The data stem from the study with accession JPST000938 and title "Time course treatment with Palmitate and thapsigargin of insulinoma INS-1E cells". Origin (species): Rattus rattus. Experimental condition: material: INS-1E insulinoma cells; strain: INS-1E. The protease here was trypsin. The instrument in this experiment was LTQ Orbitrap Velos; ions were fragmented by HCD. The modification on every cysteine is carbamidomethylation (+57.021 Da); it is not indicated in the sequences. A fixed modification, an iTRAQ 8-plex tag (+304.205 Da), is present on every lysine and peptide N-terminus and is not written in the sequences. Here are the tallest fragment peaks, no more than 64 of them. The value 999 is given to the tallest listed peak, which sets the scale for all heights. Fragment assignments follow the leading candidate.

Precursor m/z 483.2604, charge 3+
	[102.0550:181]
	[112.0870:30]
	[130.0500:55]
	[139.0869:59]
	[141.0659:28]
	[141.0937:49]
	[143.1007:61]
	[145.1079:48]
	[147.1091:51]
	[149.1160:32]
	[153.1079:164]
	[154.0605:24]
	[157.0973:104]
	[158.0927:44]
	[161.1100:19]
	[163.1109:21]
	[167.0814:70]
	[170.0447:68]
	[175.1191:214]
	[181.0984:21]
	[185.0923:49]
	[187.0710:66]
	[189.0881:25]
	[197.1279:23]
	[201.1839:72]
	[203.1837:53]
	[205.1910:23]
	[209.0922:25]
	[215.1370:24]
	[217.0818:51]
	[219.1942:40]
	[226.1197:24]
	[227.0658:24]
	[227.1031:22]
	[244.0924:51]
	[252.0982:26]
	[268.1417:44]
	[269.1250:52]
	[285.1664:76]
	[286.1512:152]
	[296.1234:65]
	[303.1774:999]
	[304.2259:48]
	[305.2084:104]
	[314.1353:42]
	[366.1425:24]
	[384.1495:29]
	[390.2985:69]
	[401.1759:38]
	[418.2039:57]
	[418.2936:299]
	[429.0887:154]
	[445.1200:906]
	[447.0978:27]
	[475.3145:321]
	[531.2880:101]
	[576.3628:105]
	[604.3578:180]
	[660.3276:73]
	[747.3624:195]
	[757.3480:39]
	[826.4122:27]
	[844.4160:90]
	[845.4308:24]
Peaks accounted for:
102.0550: Imm-E
112.0870: Imm-R-NH3
157.0973: int(PS-CO)
158.0927: y1-NH3
167.0814: int(PS-H2O)
175.1191: y1
185.0923: int(PS)
187.0710: int(GE)
189.0881: int(SE-CO)
209.0922: int(EP-H2O)
217.0818: int(SE)
227.1031: int(EP)
244.0924: int(DQ)
285.1664: y2-H2O
286.1512: y2-NH3
296.1234: int(EPS-H2O)
303.1774: y2
305.2084: intact tag
314.1353: int(EPS)
390.2985: a1
401.1759: y3-NH3
418.2039: y3
418.2936: b1
475.3145: b2
531.2880: y4
576.3628: a3
604.3578: b3
660.3276: y5
747.3624: y6
826.4122: y7-H2O
844.4160: y7
845.4308: y7 13C
Candidate: LGEPSEIDQR
Est. probability: 99%
Chemical formula: C54[13C]7H102N17[15N]O22 | Calculated mass: 1446.7621 Da | Mass error: -1.9 ppm | Share of listed intensity explained: 63% | Backbone bonds with an ion: 9 of 9 | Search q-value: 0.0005 | Stretches of unproven order: none